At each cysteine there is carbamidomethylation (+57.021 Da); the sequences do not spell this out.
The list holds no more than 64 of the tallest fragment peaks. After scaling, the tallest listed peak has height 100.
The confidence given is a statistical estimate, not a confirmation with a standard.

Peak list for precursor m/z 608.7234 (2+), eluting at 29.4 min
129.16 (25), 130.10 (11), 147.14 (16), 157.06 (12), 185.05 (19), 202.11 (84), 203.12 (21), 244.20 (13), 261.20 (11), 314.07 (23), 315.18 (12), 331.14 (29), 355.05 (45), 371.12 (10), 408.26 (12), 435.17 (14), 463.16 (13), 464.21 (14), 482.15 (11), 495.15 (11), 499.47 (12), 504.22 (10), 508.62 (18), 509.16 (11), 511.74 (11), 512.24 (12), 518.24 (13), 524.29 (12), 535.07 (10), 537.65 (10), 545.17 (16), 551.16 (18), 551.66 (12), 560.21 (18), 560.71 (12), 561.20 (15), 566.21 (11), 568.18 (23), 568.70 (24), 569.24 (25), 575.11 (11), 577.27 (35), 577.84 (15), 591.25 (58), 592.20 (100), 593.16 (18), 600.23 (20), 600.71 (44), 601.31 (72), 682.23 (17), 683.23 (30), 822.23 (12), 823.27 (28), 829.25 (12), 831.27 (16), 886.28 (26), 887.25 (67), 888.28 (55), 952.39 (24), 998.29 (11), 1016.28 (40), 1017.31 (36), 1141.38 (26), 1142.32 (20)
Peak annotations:
y1 +K: 147.14
y2 +N: 261.20
y3 +M(+15.99): 408.26
y4 +C: 568.18
y5 +N: 682.23
y6 +M(+15.99): 829.25
y7 +G: 886.28
b2 +SN: 202.11
b3 +E: 331.14
b5 +GM(+15.99): 535.07
y1-18: 129.16
y2-17: 244.20
y4-17: 551.16
b2-17: 185.05
b3-17: 314.07
b4-17: 371.12
b5-17: 518.24
prec-17^2+: 600.71
Leading candidate: SNEGM(+15.99)NCM(+15.99)NK (99%)
Elemental formula: C43H73N15O20S3
Precursor error: +0.3 ppm
Matched intensity: 27%
From protein: Signal peptide, CUB and EGF-like domain-containing protein 1 (Scube1, Q6NZL8)
Position in protein: 160-169

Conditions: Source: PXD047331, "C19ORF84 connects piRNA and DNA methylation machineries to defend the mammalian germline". This one is from Mus musculus. Enzyme used for proteolysis: trypsin. Mass spectrometer Orbitrap Fusion Lumos, fragmentation HCD. Fragment tolerance: 0.5 m/z.